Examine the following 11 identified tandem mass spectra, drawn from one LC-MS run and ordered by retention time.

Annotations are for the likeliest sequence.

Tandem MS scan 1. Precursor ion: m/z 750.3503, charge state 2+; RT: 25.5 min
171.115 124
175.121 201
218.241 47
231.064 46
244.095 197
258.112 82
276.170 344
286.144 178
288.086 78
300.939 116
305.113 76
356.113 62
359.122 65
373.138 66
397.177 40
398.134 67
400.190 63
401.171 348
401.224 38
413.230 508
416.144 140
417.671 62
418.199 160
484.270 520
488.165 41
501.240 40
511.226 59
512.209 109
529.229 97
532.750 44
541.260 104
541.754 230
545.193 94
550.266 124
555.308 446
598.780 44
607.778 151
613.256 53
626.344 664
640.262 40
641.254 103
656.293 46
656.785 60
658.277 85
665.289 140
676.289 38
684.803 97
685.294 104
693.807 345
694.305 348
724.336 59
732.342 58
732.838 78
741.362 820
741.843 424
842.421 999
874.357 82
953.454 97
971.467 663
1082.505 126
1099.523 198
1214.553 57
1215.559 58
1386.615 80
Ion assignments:
171.12	b2
175.12	y1
231.06	int DD
244.10	int DQ
258.11	int QE
276.17	y2
286.14	b3
288.09	int GDD
359.12	int DDQ
373.14	int DQE
401.17	b4
413.23	y3
416.14	int GDDQ
484.27	y4
488.17	int DDQE
501.24	a5
511.23	b5-H2O
512.21	b5-NH3
529.23	b5
541.26	y10-H2O^2
541.75	y10-NH3^2
550.27	y10^2
555.31	y5
598.78	y11-H2O^2
607.78	y11^2
626.34	y6
640.26	b6-H2O
641.25	b6-NH3
656.29	y12-H2O^2
656.79	y12-NH3^2
658.28	b6
665.29	y12^2
684.80	y13-H2O^2
685.29	y13-NH3^2
693.81	y13^2
694.31	y13^2+i
724.34	y7-NH3
741.36	y7
741.84	prec-NH3^2
842.42	y8
874.36	b8
953.45	y9-H2O
971.47	y9
1082.51	y10-NH3
1099.52	y10
1214.55	y11
1215.56	y11+i
1386.62	y13
Potential peptides:
#1 IGDDQETDAAAHTR - confident, 99%

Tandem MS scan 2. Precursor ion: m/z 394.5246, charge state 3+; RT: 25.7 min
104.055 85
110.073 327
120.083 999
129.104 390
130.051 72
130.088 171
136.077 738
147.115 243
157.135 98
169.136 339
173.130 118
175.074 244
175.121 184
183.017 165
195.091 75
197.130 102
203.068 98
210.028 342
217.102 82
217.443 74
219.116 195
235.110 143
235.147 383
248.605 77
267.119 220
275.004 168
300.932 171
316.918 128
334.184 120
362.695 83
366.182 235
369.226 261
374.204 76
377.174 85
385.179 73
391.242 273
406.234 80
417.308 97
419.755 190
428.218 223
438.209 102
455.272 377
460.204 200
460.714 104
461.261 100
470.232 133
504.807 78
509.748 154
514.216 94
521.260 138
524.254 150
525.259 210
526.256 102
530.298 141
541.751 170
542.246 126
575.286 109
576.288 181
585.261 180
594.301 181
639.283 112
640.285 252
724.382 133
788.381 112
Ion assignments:
104.06	Imm-M
110.07	Imm-H
129.10	y1-H2O
130.09	y1-NH3
136.08	Imm-Y
147.12	y1
235.15	a2
334.18	y7-CH4SO^2
366.18	y7^2
428.22	y9-CH4SO^2
438.21	y4
460.20	y9^2
509.75	y10-CH4SO^2
530.30	y6-CH4SO
541.75	y10^2
576.29	y6-H2O
594.30	y6
724.38	y8-CH4SO
788.38	y8
Potential peptides:
#1 VYMGHGVSGM[Oxidation]K - confident, 99%

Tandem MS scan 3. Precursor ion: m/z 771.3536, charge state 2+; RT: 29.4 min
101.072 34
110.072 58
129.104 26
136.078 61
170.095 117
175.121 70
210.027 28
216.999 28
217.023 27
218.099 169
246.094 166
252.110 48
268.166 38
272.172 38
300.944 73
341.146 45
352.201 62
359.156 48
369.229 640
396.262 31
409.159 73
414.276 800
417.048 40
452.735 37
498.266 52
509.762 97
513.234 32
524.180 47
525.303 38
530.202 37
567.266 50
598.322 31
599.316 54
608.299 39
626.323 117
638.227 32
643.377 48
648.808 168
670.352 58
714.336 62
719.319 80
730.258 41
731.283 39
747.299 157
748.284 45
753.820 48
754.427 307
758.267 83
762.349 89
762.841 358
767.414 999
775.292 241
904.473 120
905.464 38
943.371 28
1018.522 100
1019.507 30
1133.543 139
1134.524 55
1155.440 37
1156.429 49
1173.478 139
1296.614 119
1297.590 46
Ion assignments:
110.07	Imm-H
136.08	Imm-Y
175.12	y1
218.10	a2
246.09	b2
252.11	int NH
272.17	y2
352.20	y3-NH3
369.23	y3
409.16	b3
452.74	y8^2
498.27	y4
509.76	y9^2
524.18	b4
530.20	int YDNH
567.27	y10^2
599.32	y5
638.23	b5
648.81	y11^2
670.35	y6
714.34	y12^2
747.30	a6
758.27	b6-NH3
762.35	prec-H2O^2
762.84	prec-NH3^2
767.41	y7
775.29	b6
904.47	y8
943.37	b8
1018.52	y9
1133.54	y10
1155.44	b10-H2O
1156.43	b10-NH3
1173.48	b10
1296.61	y11
Potential peptides:
#1 NMYDNHPATEPPR - confident, 99%

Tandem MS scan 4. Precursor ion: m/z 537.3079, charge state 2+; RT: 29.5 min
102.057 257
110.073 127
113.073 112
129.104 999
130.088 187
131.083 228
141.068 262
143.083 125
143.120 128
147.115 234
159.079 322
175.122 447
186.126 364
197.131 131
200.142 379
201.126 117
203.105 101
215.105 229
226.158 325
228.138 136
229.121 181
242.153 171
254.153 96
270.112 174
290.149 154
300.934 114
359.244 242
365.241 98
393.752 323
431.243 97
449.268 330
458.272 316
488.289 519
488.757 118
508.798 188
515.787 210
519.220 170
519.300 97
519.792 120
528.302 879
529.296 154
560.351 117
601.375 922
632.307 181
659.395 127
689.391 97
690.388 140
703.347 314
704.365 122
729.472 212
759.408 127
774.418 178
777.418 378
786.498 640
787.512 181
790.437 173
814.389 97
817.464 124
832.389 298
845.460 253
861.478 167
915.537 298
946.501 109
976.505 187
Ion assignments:
102.06	Imm-E
131.08	a2
141.07	b2-H2O
159.08	b2
175.12	y1
186.13	int GK
270.11	b3-H2O
359.24	y3
365.24	y6^2
393.75	y7^2
449.27	y8-H2O^2
458.27	y8^2
488.29	y4
508.80	y9^2
528.30	prec-H2O^2
601.38	y5
729.47	y6
786.50	y7
915.54	y8
Potential peptides:
#1 GTEGKIEAIR - confident, 99%

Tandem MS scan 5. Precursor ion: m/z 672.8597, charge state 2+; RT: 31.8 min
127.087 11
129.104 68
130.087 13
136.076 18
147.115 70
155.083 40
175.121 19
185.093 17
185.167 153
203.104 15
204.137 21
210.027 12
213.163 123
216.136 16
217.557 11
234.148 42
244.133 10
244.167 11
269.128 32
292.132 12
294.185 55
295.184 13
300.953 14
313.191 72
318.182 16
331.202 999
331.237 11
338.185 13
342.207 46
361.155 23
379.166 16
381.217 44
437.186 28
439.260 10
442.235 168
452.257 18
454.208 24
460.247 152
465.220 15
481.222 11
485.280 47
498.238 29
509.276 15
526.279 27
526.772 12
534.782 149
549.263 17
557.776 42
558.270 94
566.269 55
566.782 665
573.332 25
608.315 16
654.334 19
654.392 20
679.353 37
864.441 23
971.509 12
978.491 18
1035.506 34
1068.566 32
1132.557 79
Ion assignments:
129.10	y1-H2O
130.09	y1-NH3
147.12	y1
185.17	a2
204.14	y2
213.16	b2
269.13	int PGN
318.18	y3
454.21	int PGNGQ
465.22	y4
534.78	y11-CH4SO^2
557.78	y11-H2O^2
558.27	y11-NH3^2
566.27	y5
566.78	y11^2
679.35	y6
864.44	y8
971.51	y10-CH4SO
1035.51	y10
1132.56	y11
Potential peptides:
#1 LVPGNGQITM[Oxidation]NGK - confident, 99%

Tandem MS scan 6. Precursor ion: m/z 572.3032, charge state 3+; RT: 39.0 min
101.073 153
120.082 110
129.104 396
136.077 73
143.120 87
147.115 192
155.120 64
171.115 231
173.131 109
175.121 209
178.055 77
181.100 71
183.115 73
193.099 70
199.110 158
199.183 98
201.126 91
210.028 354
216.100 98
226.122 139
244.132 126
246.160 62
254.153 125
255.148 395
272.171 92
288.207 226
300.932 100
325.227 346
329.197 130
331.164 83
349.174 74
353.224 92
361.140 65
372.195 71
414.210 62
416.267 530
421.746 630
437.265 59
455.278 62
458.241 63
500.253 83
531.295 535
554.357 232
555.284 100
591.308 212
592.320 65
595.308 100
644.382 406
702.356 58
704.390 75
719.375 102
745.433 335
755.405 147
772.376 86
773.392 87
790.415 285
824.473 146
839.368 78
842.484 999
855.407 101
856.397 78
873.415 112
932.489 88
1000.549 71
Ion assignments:
101.07	Imm-Q
143.12	int GL-CO
171.12	int GL
175.12	y1
181.10	int TP-H2O
199.11	int TP
216.10	int QS
226.12	b2-H2O
244.13	b2
246.16	y2
349.17	b6-H2O^2
372.20	b3
416.27	y4
421.75	y8^2
500.25	b4
531.30	y5
644.38	y6
745.43	y7
772.38	b7
824.47	y8-H2O
842.48	y8
855.41	b8-H2O
856.40	b8-NH3
873.42	b8
1000.55	y10
Potential peptides:
#1 DKQQSQGTPTLDGLAR - confident, 99%

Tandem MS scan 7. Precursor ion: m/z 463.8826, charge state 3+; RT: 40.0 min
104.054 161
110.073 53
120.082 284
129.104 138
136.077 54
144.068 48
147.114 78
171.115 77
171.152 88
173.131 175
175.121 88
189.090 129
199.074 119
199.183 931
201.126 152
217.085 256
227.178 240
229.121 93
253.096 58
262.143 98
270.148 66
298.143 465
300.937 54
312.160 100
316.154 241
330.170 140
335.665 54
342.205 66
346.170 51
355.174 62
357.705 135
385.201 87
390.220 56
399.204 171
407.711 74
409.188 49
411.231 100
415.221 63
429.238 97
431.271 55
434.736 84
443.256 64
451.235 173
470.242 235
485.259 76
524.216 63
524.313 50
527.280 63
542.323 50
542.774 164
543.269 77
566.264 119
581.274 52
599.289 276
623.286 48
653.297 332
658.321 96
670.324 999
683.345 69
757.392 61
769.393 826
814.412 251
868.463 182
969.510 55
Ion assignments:
104.05	Imm-M
120.08	Imm-F
175.12	y1
451.24	y3
566.26	y4
653.30	y5
Potential peptides:
#1 MDKNTFSDFER - probable, 90%

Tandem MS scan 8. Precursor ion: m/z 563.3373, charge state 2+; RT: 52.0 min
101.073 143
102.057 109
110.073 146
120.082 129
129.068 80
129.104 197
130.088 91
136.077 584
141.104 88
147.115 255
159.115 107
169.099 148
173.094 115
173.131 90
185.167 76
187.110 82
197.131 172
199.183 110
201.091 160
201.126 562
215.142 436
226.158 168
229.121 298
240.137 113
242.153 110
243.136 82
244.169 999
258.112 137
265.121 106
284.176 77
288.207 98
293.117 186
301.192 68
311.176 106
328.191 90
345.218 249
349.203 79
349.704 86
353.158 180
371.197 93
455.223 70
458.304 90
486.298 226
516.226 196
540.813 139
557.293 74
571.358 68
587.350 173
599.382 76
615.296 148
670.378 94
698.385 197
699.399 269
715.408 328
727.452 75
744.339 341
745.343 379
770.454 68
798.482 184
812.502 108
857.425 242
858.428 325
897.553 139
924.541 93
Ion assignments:
101.07	Imm-Q
102.06	Imm-E
129.10	y1-H2O
130.09	y1-NH3
147.12	y1
201.13	a2
229.12	b2
328.19	b3
486.30	y4
599.38	y5
798.48	y7
897.55	y8
Potential peptides:
#1 DIVAQLPEIK - confident, 99%
Probable co-eluting peptide: NTHYVELIQEITPK/3 at m/z 562.31, with y2 244.17, y3 345.22, y4 458.30, b4 516.23, y5 587.35, b5 615.30, y6 715.41, b6 744.34, b7 857.43

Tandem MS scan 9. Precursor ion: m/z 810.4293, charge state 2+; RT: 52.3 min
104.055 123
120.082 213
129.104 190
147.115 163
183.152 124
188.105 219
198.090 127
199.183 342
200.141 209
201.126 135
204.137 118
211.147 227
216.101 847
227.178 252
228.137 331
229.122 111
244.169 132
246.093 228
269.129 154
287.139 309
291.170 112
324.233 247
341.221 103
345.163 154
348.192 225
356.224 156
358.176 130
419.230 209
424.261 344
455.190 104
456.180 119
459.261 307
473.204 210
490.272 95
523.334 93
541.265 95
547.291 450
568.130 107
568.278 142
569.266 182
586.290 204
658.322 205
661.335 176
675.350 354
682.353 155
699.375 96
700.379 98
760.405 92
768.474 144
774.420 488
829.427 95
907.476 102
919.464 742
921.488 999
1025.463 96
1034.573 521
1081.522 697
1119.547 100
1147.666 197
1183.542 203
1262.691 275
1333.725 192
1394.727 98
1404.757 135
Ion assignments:
120.08	Imm-F
129.10	y1-H2O
147.12	y1
188.11	a2
198.09	b2-H2O
199.18	int LL-CO
200.14	int VQ-CO
201.13	int DL-CO
204.14	y2
216.10	b2
227.18	int LL
228.14	int VQ
229.12	int DL
269.13	b3-H2O
287.14	b3
291.17	y3
348.19	y4
358.18	b4
419.23	y5
455.19	b5-H2O
456.18	b5-NH3
473.20	b5
490.27	y6
547.29	y7
568.28	b6-H2O
569.27	b6-NH3
586.29	b6
658.32	y8-NH3
675.35	y8
682.35	b7-NH3
699.38	b7
774.42	y9
829.43	b8-NH3
921.49	y10
1034.57	y11
1147.67	y12
1262.69	y13
1333.73	y14
1404.76	y15
Potential peptides:
#1 NTAADLLFVQGAAGSGK - probable, 90%

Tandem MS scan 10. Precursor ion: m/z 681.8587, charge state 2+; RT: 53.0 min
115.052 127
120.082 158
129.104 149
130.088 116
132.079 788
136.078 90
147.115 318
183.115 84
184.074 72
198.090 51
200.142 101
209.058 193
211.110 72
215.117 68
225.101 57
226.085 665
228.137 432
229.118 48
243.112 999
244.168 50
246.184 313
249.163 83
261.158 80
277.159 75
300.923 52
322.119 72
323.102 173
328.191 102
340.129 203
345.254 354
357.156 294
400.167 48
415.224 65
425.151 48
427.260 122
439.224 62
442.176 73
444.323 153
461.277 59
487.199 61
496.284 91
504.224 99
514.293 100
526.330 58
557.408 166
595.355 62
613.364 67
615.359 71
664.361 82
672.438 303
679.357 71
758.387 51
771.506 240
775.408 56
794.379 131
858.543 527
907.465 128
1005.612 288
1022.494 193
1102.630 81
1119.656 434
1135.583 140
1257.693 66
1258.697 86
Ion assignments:
129.10	y1-H2O
130.09	y1-NH3
147.12	y1
200.14	a2
211.11	b2-NH3
228.14	b2
261.16	y2
439.22	b4-NH3
461.28	y4
679.36	y6
794.38	y7
907.47	y8
1022.49	y9
1135.58	y10
Potential peptides:
#1 LNLDLDSMSINK - confident, 99%
Probable co-eluting peptide: NQNFSVDLVVVK/2 at m/z 681.38, with b2 243.11, y2 246.18, y3 345.25, b3 357.16, y4 444.32, b4 504.22, y5 557.41, y6 672.44, y7 771.51, y8 858.54, y9 1005.61, y10 1119.66

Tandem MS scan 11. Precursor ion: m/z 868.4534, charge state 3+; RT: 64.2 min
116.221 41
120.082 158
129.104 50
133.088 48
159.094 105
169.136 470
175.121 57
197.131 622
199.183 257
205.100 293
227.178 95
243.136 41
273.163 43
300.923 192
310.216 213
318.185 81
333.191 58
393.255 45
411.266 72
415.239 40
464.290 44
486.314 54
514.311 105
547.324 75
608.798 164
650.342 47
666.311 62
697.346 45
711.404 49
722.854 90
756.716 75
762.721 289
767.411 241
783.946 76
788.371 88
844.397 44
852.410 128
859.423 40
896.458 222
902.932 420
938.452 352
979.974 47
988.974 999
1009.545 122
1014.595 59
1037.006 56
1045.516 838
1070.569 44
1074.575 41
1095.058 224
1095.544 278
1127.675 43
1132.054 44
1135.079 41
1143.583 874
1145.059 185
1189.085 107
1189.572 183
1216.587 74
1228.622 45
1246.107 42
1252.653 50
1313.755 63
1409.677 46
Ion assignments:
120.08	Imm-F
169.14	int PV-CO
175.12	y1
197.13	int PV
205.10	b2
310.22	int LPV
318.19	b3
411.27	int PVIT
415.24	b4
486.31	a5
514.31	b5
608.80	y10^2
666.31	y11^2
722.85	y12^2
762.72	y20^3
788.37	y13^2
852.41	y14^2
902.93	y15^2
938.45	y16^2
979.97	y17-H2O^2
988.97	y17^2
1037.01	y18-NH3^2
1045.52	y18^2
1095.06	y19^2
1143.58	y20^2
1216.59	y10
1228.62	y22^2
Potential peptides:
#1 FGLPVITATQMLDSMEENPRPTR - probable, 90%

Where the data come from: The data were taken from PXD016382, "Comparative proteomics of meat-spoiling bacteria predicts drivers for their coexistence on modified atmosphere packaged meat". The protease here was trypsin. Peptides were fragmented with HCD and the spectra were recorded on Q Exactive HF-X.